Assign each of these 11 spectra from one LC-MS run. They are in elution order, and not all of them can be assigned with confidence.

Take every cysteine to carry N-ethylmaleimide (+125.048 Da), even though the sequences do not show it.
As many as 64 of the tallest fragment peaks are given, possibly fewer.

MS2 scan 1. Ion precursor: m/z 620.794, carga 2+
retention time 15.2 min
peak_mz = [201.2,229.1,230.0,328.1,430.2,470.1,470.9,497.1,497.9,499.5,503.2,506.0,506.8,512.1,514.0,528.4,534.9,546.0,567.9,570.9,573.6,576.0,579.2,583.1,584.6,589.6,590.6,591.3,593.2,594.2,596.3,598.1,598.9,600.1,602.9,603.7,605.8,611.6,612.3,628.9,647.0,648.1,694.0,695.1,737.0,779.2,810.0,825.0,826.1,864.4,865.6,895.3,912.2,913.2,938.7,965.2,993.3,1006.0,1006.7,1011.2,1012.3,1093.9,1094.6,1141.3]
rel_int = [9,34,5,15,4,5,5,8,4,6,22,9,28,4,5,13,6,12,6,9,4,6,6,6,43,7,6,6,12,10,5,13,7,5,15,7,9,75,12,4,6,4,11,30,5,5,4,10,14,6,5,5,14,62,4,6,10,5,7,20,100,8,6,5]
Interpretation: VEVSMTSEETK selected as M+1
Match confidence: 0.99
Could also be: -
Modified residues: none | Matched intensity: 30%
Identified fragments: 506.0 y4, 593.2 y5 +S, 694.0 y6 +T, 825.0 y7 +M, 912.2 y8 +S, 1011.2 y9 +V, 570.9 y10(2+) +E, 229.1 b2 +VE, 328.1 b3 +V, 546.0 b5 +SM, 647.0 b6 +T, 576.0 y5-NH3, 993.3 y9-H2O, 611.6 prec-H2O(2+)

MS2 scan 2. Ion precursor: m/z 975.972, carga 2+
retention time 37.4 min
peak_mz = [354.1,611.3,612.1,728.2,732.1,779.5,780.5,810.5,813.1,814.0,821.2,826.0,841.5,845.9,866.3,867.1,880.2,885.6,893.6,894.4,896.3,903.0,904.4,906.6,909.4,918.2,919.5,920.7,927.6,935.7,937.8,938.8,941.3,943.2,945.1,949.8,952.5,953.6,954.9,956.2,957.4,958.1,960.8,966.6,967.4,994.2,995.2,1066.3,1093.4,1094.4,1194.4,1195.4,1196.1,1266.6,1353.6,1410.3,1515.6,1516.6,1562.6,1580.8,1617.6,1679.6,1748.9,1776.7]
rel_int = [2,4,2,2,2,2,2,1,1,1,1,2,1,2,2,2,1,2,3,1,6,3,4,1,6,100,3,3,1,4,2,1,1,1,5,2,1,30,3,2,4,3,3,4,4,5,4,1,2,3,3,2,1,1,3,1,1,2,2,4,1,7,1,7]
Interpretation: DRYYSATVGASGYSTPVR selected as M+1
Match confidence: 0.90
Could also be: -
Modified residues: none | Matched intensity: 42%
Identified fragments: 866.3 y8, 1093.4 y11 +VGA, 1194.4 y12 +T, 918.2 y17(2+), 354.1 y3-NH3, 919.5 y9-H2O, 1562.6 b15-NH3, 966.6 prec-H2O(2+), 1195.4 y12 M+1

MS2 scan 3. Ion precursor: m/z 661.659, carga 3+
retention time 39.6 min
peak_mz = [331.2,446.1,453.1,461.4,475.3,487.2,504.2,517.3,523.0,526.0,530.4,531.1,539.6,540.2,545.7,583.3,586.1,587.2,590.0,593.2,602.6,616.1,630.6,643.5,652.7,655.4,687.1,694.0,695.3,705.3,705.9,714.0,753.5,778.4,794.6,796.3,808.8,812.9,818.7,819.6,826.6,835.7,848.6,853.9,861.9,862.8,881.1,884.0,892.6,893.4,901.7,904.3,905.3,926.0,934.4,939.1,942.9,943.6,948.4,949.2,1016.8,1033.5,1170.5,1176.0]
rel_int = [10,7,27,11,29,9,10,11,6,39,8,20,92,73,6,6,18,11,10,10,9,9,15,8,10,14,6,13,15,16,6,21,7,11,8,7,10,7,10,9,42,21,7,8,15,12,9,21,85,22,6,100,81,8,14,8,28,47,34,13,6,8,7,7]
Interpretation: PTNNEQQHEPLTFDAIK selected as M+1
Match confidence: 0.99
Could also be: -
Modified residues: none | Matched intensity: 46%
Identified fragments: 331.2 y3 +AIK, 446.1 y4 +D, 593.2 y5 +F, 904.3 y8 +PLT, 453.1 y8(2+), 1033.5 y9 +E, 517.3 y9(2+), 1170.5 y10 +H, 586.1 y10(2+), 714.0 y12(2+) +QQ, 778.4 y13(2+) +E, 835.7 y14(2+) +N, 892.6 y15(2+) +N, 942.9 y16(2+) +T, 475.3 b8(2+), 539.6 b9(2+) +E, 695.3 b12(2+) +PLT, 826.6 b14(2+) +FD, 861.9 b15(2+) +A, 655.4 prec-H2O(3+)

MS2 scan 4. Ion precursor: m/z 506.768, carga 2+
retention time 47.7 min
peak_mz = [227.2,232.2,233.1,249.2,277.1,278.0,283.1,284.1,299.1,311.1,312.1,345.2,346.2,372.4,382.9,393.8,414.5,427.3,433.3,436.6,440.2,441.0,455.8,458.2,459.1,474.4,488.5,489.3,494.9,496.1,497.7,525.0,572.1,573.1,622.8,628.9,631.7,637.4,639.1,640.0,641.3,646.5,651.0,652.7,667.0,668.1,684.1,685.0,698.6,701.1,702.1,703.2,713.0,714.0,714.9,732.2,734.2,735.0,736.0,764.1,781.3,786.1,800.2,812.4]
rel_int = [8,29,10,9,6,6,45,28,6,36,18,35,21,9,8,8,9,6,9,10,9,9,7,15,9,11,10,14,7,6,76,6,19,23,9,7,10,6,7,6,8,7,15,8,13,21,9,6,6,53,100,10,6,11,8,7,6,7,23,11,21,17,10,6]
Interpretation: FYENILGR selected as M+1
Match confidence: 0.95
Could also be: -
Modified residues: none | Matched intensity: 22%
Identified fragments: 345.2 y3 +LGR, 458.2 y4 +I, 572.1 y5 +N, 701.1 y6 +E, 311.1 b2 +FY, 667.0 b5 +ENI, 283.1 a2

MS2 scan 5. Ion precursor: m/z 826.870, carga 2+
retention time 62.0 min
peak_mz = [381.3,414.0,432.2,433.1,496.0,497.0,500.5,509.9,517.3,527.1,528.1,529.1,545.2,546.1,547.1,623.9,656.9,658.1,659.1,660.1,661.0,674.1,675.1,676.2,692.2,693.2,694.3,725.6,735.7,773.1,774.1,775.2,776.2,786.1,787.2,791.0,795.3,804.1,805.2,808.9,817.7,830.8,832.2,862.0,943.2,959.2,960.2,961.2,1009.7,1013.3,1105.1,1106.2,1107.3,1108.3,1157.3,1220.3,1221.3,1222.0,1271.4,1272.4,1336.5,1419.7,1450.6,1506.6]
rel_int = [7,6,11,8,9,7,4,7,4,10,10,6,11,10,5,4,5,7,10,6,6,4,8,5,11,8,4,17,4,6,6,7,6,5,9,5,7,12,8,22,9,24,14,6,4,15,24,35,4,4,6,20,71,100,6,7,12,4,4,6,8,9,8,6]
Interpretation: TTNDIFEGNYDFSK selected as M+2
Match confidence: 0.98
Could also be: -
Modified residues: none | Matched intensity: 22%
Identified fragments: 381.3 y3 +FSK, 496.0 y4 +D, 659.1 y5 +Y, 773.1 y6 +N, 959.2 y8 +EG, 1106.2 y9 +F, 775.2 y13(2+), 432.2 b4, 545.2 b5 +I, 692.2 b6 +F, 414.0 b4-H2O, 527.1 b5-H2O, 528.1 b5-NH3, 674.1 b6-H2O, 675.1 b6-NH3, 804.1 b7-NH3, 517.3 a5

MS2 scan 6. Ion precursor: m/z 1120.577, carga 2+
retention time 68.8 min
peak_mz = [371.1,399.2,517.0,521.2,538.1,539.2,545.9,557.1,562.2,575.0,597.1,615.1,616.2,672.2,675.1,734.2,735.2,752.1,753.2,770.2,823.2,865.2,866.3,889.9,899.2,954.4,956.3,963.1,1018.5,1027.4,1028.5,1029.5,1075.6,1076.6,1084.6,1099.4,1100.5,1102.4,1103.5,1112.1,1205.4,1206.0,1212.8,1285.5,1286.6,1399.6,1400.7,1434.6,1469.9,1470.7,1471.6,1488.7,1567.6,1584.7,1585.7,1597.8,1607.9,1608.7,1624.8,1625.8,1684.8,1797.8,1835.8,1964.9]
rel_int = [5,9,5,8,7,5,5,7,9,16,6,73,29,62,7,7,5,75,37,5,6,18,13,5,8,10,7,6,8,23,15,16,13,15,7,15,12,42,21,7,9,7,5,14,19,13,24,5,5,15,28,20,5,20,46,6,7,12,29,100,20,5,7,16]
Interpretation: SVGAQLVNAN(deam)GEAYIHPLETR
Match confidence: 0.45
Could also be: SVGAQLVN(deam)ANGEAYIHPLETR [0.40]
Identified fragments under the best match: 752.1 y6, 865.2 y7 +I, 1099.4 y9 +AY, 1285.5 y11 +GE, 1400.7 y12 +N(deam), 1471.6 y13 +A, 1585.7 y14 +N, 1684.8 y15 +V, 1797.8 y16 +L, 1027.4 y19(2+) +GAQ, 1488.7 b15, 1625.8 b16 +H, 1835.8 b18 +PL, 1964.9 b19 +E, 734.2 y6-H2O, 1567.6 y14-H2O, 954.4 y17-H2O(2+), 1018.5 y19-H2O(2+), 538.1 b6-H2O, 823.2 b9-NH3, 1470.7 b15-H2O, 1607.9 b16-H2O, 1608.7 b16-NH3, 1597.8 a16, 615.1 y5 or y10(2+), 753.2 y6 M+1, 1100.5 y9 M+1

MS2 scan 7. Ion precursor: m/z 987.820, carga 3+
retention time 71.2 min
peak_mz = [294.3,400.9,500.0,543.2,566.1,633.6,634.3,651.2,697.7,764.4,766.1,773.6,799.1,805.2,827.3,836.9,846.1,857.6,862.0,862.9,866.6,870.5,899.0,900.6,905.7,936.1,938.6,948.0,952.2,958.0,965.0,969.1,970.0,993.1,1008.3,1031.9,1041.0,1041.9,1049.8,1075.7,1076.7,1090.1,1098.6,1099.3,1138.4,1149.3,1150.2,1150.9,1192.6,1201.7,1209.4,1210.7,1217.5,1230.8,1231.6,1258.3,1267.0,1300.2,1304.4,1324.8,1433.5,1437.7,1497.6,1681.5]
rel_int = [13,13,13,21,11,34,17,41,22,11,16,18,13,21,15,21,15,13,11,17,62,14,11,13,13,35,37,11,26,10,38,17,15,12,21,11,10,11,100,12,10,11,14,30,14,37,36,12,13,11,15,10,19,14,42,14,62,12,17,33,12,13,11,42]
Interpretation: VDDVAYTVLNFNSQQPNRPTSAPSSPR selected as M+1
Match confidence: 0.95
Could also be: -
Modified residues: none | Matched intensity: 37%
Identified fragments: 543.2 y5, 633.6 y12(2+), 697.7 y13(2+) +Q, 805.2 y15(2+) +SQ, 862.9 y16(2+) +N, 936.1 y17(2+) +F, 993.1 y18(2+) +N, 1049.8 y19(2+) +L, 1099.3 y20(2+) +V, 1149.3 y21(2+) +T, 1231.6 y22(2+) +Y, 1267.0 y23(2+) +A, 500.0 b5, 764.4 b7 +YT, 1031.9 b18(2+), 1258.3 b23(2+), 1209.4 b22(2+) or a11

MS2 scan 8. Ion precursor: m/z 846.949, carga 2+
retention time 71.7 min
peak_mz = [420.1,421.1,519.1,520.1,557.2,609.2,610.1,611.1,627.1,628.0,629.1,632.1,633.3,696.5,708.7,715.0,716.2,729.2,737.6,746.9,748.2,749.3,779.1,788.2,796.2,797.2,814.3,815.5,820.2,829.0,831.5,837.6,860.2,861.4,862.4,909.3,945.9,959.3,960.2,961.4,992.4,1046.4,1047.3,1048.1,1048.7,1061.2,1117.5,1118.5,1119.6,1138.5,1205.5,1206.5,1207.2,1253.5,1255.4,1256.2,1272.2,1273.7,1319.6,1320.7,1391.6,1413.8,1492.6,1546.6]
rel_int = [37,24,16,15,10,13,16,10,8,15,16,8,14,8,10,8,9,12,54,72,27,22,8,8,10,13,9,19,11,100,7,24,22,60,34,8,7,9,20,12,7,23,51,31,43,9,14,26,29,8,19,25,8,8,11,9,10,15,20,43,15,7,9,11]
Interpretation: VTTANSASVLDIVSADK selected as M+2
Match confidence: 0.90
Could also be: VTTAN(deam)SASVLDIVSADK selected as M+1 [0.05]
Modified residues: none | Matched intensity: 23%
Identified fragments under the best match: 420.1 y4, 519.1 y5 +V, 632.1 y6 +I, 746.9 y7 +D, 860.2 y8 +L, 959.3 y9 +V, 1046.4 y10 +S, 1117.5 y11 +A, 796.2 y16(2+), 831.5 b9, 729.2 y7-H2O, 557.2 b6-NH3, 627.1 b7-H2O, 628.0 b7-NH3, 715.0 b8-NH3, 814.3 b9-NH3, 1253.5 b13-H2O

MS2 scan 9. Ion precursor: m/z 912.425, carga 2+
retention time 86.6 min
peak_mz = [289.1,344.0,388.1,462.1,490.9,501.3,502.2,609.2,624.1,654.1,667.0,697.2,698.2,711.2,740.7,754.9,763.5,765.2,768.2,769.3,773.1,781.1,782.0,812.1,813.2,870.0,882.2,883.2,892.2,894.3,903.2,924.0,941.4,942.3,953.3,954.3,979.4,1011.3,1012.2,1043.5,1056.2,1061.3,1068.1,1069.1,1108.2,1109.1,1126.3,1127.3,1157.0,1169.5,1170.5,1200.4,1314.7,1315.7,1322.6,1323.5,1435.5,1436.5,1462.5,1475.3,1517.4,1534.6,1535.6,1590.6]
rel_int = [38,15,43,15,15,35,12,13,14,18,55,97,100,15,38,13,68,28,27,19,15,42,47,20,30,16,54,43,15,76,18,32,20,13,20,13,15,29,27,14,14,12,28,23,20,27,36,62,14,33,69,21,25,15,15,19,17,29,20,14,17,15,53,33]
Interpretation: DCFYGTENAPVIVGGR selected as M+1
Match confidence: 0.99
Could also be: -
Modified residues: only the fixed ones | Matched intensity: 39%
Identified fragments: 289.1 y3 +GGR, 388.1 y4 +V, 501.3 y5 +I, 697.2 y7 +PV, 768.2 y8 +A, 882.2 y9 +N, 1011.3 y10 +E, 1169.5 y12 +GT, 667.0 y13(2+) +Y, 740.7 y14(2+) +F, 344.0 b2 +DC, 490.9 b3 +F, 654.1 b4 +Y, 711.2 b5 +G, 812.1 b6 +T, 941.4 b7 +E, 1126.3 b9 +NA, 1322.6 b11 +PV, 1435.5 b12 +I, 1534.6 b13 +V, 1108.2 b9-H2O, 1109.1 b9-NH3, 1517.4 b13-NH3, 502.2 y5 M+1, 942.3 b7 M+1

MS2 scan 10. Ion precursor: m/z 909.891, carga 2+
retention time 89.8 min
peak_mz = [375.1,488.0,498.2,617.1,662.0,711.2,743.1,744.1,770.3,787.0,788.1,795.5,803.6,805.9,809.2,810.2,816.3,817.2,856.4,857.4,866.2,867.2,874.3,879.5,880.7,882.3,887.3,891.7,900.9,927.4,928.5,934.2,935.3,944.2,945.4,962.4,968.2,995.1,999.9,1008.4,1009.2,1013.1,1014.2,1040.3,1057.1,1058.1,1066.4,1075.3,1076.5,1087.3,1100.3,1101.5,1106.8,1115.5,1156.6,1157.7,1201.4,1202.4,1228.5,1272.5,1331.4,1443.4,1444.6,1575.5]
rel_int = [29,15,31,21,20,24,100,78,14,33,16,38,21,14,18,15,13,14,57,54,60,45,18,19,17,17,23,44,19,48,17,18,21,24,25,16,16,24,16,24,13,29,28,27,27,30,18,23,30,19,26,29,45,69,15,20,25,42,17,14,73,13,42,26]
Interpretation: NEMIETSFGFDTACK selected as M+1
Match confidence: 0.99
Could also be: -
Modified residues: only the fixed ones | Matched intensity: 16%
Identified fragments: 662.0 y5, 809.2 y6 +F, 866.2 y7 +G, 1013.1 y8 +F, 1100.3 y9 +S, 1201.4 y10 +T, 488.0 b4, 617.1 b5 +E, 934.2 b8-H2O, 935.3 b8-NH3, 375.1 y2 or b3, 1443.4 y12 or b13

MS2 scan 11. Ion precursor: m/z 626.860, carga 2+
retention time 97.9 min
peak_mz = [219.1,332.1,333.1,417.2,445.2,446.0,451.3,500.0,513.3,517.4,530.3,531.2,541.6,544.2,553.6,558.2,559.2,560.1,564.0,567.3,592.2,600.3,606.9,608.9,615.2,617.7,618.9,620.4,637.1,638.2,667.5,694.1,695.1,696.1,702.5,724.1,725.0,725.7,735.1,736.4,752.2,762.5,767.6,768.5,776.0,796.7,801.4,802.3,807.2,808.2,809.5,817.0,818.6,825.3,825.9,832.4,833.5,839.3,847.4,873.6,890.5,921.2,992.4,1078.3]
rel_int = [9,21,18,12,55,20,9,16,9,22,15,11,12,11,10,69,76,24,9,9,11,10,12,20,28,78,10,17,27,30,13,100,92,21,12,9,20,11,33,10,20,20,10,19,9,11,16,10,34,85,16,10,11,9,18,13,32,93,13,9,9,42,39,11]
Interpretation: AFLILGGEYLR selected as M+1
Match confidence: 0.99
Could also be: -
Modified residues: none | Matched intensity: 26%
Identified fragments: 451.3 y3 +YLR, 637.1 y5 +GE, 694.1 y6 +G, 807.2 y7 +L, 219.1 b2 +AF, 332.1 b3 +L, 445.2 b4 +I, 558.2 b5 +L, 615.2 b6 +G, 801.4 b8 +GE, 417.2 a4, 446.0 b4 M+1, 802.3 b8 M+1

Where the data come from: Proteins were cut into peptides with trypsin. Which instrument and fragmentation? Orbitrap Fusion Lumos and CID. Low-resolution MS/MS; allow 0.5 m/z on fragment masses.